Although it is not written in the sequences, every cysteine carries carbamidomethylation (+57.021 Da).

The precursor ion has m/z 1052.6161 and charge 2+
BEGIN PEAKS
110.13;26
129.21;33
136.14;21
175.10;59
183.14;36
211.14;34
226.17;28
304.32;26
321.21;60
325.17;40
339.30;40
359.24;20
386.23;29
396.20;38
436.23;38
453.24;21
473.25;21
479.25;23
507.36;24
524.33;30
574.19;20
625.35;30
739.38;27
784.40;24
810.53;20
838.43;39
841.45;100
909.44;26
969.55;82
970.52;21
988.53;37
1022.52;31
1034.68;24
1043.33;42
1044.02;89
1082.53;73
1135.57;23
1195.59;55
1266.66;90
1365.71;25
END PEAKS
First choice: KPLNATNVALLQGPLTNALR
Estimated confidence: 0.99
Modified residues: none
Calculated monoisotopic mass: 2103.2164 Da
Mass error: +0.6 ppm
Cleavages seen: 17 of 19
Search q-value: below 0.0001
From protein: Virion structural protein (SPN3US_0154, G5DEP7)
Protein positions: 25-44
Precursor neutral mass: 2103.218 Da
Order not shown by the fragments: P14-L15, A18-L19
Assigned peaks:
| m/z | ion |
|---|---|
| 175.10 | y1 |
| 226.17 | b2 |
| 321.21 | b3-H2O |
| 339.30 | b3 |
| 359.24 | y3 |
| 436.23 | b4-NH3 |
| 453.24 | b4 |
| 473.25 | y4 |
| 507.36 | b5-NH3 |
| 524.33 | b5 |
| 574.19 | y5 |
| 625.35 | b6 |
| 739.38 | b7 |
| 784.40 | y7 |
| 810.53 | a8 |
| 838.43 | b8 |
| 841.45 | y8 |
| 909.44 | b9 |
| 969.55 | y9 |
| 970.52 | y9 M+1 |
| 988.53 | y19^2 |
| 1022.52 | b10 |
| 1044.02 | precursor-H2O^2 |
| 1082.53 | y10 |
| 1135.57 | b11 |
| 1195.59 | y11 |
| 1266.66 | y12 |
| 1365.71 | y13 |

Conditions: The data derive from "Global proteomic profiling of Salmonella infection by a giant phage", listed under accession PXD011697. Organism: Salmonella phage SPN3US. Proteins were subjected to digestion with trypsin. Spectra from Orbitrap Fusion Lumos. Fragments were measured at unit resolution, so match them within 0.5 m/z.